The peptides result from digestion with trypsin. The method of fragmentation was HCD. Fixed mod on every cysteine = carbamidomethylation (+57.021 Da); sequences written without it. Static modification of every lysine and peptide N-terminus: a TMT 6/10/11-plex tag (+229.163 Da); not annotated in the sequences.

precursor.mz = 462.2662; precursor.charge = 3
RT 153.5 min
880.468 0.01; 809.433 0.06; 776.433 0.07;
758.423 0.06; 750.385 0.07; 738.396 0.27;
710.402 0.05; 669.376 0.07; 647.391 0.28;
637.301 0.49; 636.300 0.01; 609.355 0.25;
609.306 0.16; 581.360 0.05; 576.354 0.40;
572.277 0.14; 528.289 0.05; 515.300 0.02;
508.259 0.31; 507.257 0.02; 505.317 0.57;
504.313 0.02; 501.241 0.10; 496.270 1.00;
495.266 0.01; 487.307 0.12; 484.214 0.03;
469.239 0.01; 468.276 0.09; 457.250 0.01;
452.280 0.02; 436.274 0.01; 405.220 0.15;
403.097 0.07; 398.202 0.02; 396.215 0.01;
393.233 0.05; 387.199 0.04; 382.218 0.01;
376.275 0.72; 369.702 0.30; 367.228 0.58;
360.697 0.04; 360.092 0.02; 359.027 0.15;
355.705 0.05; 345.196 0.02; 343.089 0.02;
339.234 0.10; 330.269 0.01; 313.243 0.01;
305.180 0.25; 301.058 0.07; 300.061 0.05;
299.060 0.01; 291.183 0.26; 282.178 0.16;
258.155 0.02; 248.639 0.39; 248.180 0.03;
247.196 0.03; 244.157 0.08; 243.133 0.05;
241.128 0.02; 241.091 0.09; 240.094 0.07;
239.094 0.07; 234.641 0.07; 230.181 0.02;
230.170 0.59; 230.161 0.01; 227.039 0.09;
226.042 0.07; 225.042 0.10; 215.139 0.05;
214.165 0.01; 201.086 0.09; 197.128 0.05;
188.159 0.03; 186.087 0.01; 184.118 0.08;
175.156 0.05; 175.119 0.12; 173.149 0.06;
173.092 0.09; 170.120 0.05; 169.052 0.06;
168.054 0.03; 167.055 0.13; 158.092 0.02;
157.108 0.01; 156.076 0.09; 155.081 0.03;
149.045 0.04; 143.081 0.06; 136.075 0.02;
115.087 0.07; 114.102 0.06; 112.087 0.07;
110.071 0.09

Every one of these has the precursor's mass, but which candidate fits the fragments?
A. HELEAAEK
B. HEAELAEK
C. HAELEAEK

(A)
Matches (b and y ions) = 16 for A, 10 for B and 8 for C.

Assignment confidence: 99%
Fragment assignments: 376.275: y1 | 505.317: y2 | 576.354: y3 | 647.391: y4 | 776.433: y5 | 367.228: b1 | 184.118: b1^2+ | 496.270: b2 | 248.639: b2^2+ | 609.355: b3 | 305.180: b3^2+ | 738.396: b4 | 369.702: b4^2+ | 809.433: b5 | 405.220: b5^2+ | 880.468: b6 | 487.307: y2-H2O | 244.157: y2-H2O^2+ | 758.423: y5-H2O | 360.697: b4-H2O^2+ | 396.215: b5-H2O^2+ | 339.234: a1 | 468.276: a2 | 581.360: a3 | 710.402: a4 | 115.087: internal AA-CO | 143.081: internal AA | 173.092: internal EA-CO | 201.086: internal EA | 215.139: internal EL-CO | 243.133: internal EL | 110.071: H immonium | 230.170: whole tag